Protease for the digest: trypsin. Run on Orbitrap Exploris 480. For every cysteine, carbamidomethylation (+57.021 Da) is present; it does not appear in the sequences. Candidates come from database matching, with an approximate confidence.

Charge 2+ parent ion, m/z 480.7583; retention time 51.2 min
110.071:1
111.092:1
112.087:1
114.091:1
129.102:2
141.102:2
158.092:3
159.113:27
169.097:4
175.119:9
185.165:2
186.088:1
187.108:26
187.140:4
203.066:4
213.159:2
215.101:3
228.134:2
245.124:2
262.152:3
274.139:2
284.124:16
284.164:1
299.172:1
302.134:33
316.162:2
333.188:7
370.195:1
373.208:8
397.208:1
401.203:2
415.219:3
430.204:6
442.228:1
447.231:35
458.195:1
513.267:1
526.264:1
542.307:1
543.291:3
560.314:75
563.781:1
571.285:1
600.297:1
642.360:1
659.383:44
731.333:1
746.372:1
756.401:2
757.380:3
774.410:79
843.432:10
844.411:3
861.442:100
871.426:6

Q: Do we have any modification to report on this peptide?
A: No, none to report.

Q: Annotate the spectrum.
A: 175.119 y1 | 262.152 y2 | 333.188 y3 | 447.231 y4 | 560.314 y5 | 659.383 y6 | 774.410 y7 | 861.442 y8 | 187.108 b2 | 302.134 b3 | 401.203 b4 | 158.092 y1-NH3 | 245.124 y2-NH3 | 316.162 y3-NH3 | 430.204 y4-NH3 | 542.307 y5-H2O | 543.291 y5-NH3 | 642.360 y6-NH3 | 756.401 y7-H2O | 757.380 y7-NH3 | 843.432 y8-H2O | 844.411 y8-NH3 | 169.097 b2-H2O | 284.124 b3-H2O | 159.113 a2 | 274.139 a3 | 373.208 a4 | 185.165 internal-VL-CO | 186.088 internal-NA | 203.066 internal-SD | 213.159 internal-VL | 215.101 internal-DV | 228.134 internal-LN | 299.172 internal-LNA | 415.219 internal-SDVL | 442.228 internal-DVLN | 112.087 imm R-NH3

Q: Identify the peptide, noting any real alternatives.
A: VSDVLNASR (confidence 99%)

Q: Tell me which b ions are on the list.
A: b2, b3 and b4.

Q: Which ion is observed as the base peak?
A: The peak at m/z 861.442 belongs to y8, i.e. the last 8 residues (SDVLNASR), charge 1+.